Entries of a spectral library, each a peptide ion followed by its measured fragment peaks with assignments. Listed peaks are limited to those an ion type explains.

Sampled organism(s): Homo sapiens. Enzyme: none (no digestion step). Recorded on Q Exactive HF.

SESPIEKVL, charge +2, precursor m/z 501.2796
(132.1024, 12) "y1"
(185.0925, 2) "internal-SP"
(189.0875, 31) "a2"
(217.0827, 64) "b2"
(231.1710, 4) "y2"
(286.1041, 3) "b3-H2O"
(304.1150, 29) "b3"
(340.1876, 3) "internal-PIE"
(349.7272, 51) "y6²⁺"
(357.2144, 2) "internal-EKV"
(359.2665, 7) "y3"
(384.2381, 27) "y7-H2O²⁺"
(393.2434, 64) "y7²⁺"
(426.7278, 3) "b8-H2O²⁺"
(427.2200, 4) "b8-NH3²⁺"
(435.7334, 4) "b8²⁺"
(468.2831, 10) "internal-PIEK"
(470.2985, 3) "y4-H2O"
(488.3093, 12) "y4"
(492.2759, 15) "parent-H2O²⁺"
(514.2517, 2) "b5"
(567.3517, 17) "internal-PIEKV"
(601.3940, 12) "y5"
(625.2859, 2) "b6-H2O"
(643.2955, 8) "b6"
(680.4351, 4) "y6-H2O"
(698.4468, 84) "y6"
(753.3804, 3) "b7-H2O"
(767.4687, 6) "y7-H2O"
(771.3901, 14) "b7"
(785.4792, 100) "y7"
(852.4490, 4) "b8-H2O"
(870.4596, 30) "b8"
(1001.5532, 8) "parent"
Estimated probability: 0.99

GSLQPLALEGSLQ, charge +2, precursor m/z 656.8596
(101.0713, 6) "immonium Q"
(130.0503, 24) "y1-NH3"
(147.0768, 72) "y1"
(183.1495, 4) "internal-PL-CO"
(211.1448, 7) "internal-PL"
(240.1349, 41) "b3-H2O"
(242.1506, 28) "y2-H2O"
(243.1345, 6) "y2-NH3"
(258.1455, 13) "b3"
(260.1611, 27) "y2"
(274.1043, 6) "internal-EGS"
(282.1822, 8) "internal-PLA"
(329.1830, 5) "y3-H2O"
(339.2036, 5) "internal-LQP"
(347.1935, 4) "y3"
(358.2098, 4) "a4"
(368.1941, 9) "b4-H2O"
(369.1779, 9) "b4-NH3"
(386.2046, 22) "b4"
(387.1885, 7) "y4-NH3"
(395.2668, 4) "internal-PLAL"
(404.2150, 13) "y4"
(515.2473, 4) "y5-H2O"
(524.3091, 18) "internal-PLALE"
(533.2581, 20) "y5"
(581.3307, 7) "internal-PLALEG"
(596.3421, 10) "b6"
(628.3320, 4) "y6-H2O"
(646.3425, 49) "y6"
(649.3678, 5) "b7-H2O"
(650.3529, 12) "b7-NH3"
(667.3793, 30) "b7"
(717.3798, 14) "y7"
(763.4372, 22) "b8-NH3"
(780.4637, 14) "b8"
(891.4961, 5) "b9-H2O"
(909.5065, 20) "b9"
(927.5169, 100) "y9"
(966.5286, 6) "b10"
(1035.5492, 17) "b11-H2O"
(1053.5583, 13) "b11"
(1148.6317, 7) "b12-H2O"
(1166.6399, 6) "b12"
Estimated probability: 0.99